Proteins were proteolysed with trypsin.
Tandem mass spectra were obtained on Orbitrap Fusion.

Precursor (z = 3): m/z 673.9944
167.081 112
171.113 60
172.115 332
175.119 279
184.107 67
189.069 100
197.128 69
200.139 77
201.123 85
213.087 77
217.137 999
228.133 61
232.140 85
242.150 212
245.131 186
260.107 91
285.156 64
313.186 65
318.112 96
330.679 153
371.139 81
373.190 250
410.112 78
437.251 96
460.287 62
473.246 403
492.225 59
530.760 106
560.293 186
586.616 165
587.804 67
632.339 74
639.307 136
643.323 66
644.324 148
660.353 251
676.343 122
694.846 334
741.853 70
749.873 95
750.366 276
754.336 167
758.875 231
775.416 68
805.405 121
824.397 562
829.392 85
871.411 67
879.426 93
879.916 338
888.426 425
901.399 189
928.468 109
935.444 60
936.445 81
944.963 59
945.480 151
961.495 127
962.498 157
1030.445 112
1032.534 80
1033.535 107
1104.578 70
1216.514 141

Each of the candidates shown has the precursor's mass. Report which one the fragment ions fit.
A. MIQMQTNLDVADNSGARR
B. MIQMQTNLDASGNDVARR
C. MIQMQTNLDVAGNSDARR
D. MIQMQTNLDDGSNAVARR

Answer: A

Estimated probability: 0.99
Fragment matches: 175.119 y1 | 660.353 y6 | 330.679 y6++ | 945.480 y9 | 473.246 y9++ | 530.760 y10++ | 644.324 y12++ | 694.846 y13++ | 758.875 y14++ | 824.397 y15++ | 888.426 y16++ | 944.963 y17++ | 245.131 b2 | 373.190 b3 | 643.323 y6-NH3 | 829.392 y8-NH3 | 928.468 y9-NH3 | 749.873 y14-H2O++ | 750.366 y14-NH3++ | 879.426 y16-H2O++ | 879.916 y16-NH3++ | 217.137 a2 | 171.113 int VA | 200.139 int NL-CO | 228.133 int NL | 242.150 int IQ | 260.107 int QM
Likely interfering peptide: MGEEFDSDYVR (2+, m/z 674.28): 189.069 b2 | 318.112 b3 | 437.251 y3 | 639.307 y5 | 754.336 y6 | 901.399 y7 | 1030.445 y8 | 1216.514 y10